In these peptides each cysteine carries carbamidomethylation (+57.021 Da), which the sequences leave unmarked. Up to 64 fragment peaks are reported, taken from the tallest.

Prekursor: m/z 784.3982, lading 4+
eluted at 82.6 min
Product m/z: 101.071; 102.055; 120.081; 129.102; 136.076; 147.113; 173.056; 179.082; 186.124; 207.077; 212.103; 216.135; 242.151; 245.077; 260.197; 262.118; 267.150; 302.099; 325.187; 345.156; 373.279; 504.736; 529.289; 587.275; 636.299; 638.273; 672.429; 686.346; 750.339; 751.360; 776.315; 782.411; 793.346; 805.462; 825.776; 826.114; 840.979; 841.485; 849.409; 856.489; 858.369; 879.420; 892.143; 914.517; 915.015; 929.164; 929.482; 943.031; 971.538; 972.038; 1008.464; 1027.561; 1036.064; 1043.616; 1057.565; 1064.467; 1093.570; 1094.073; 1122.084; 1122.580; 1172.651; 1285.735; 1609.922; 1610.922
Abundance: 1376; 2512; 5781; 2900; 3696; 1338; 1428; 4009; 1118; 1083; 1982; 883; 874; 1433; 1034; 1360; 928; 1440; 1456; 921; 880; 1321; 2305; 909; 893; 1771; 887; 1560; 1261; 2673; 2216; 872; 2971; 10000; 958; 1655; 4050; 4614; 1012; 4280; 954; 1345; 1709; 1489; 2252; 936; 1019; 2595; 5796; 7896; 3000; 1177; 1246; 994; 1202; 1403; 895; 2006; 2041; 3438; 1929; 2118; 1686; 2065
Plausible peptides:
1) [+43.0058]-YGKDATNVGDEGGFAPNILENKEGLELLK [0.99]
Modified residues: carbamylation on the N-terminus
Molecular formula: C137H216N36O48
Calculated mass: 3133.5568 Da
Explained intensity: 72%
Protein: Alpha-enolase (ENO1, P06733)
Protein's organism: Homo sapiens
Observed mass: 3133.564 Da
Order not shown by the fragments: G2-N7, P16-I18, N21-E23, G24-E26
Fragment matches: 102.06 = imm. E | 120.08 = imm. F | 129.10 = y1-H2O | 136.08 = imm. Y | 147.11 = y1 | 173.06 = GD internal | 179.08 = a1 | 186.12 = GK internal | 207.08 = b1 | 212.10 = PN internal | 245.08 = DE internal | 260.20 = y2 | 262.12 = GGF internal | 302.10 = GDE internal | 325.19 = PNI internal | 373.28 = y3 | 672.43 = y6 | 776.32 = b7-NH3 | 793.35 = b7 | 805.46 = y14(2+) | 840.98 = y15(2+) | 841.49 = y15(2+) M+1 | 914.52 = y16(2+) | 915.02 = y16(2+) M+1 | 943.03 = y17(2+) | 971.54 = y18(2+) | 972.04 = y18(2+) M+1 | 1036.06 = y19(2+) | 1043.62 = y9 | 1064.47 = b10 | 1093.57 = y20(2+) | 1094.07 = y20(2+) M+1 | 1122.08 = y21(2+) | 1122.58 = y21(2+) M+1 | 1172.65 = y10 | 1285.74 = y11 | 1609.92 = y14 | 1610.92 = y14 M+1

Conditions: The sample was taken from Homo sapiens. Sample conditions: extract: whole proteome; method: triplex SILAC (light/medium/heavy), basic reversed-phase fractionation, Q Exactive; silac mix: light DMSO, medium lenalidomide 1 uM, heavy lenalidomide 10 uM; fraction: 08. The proteins underwent trypsin digestion. Note that fragmentation was by HCD.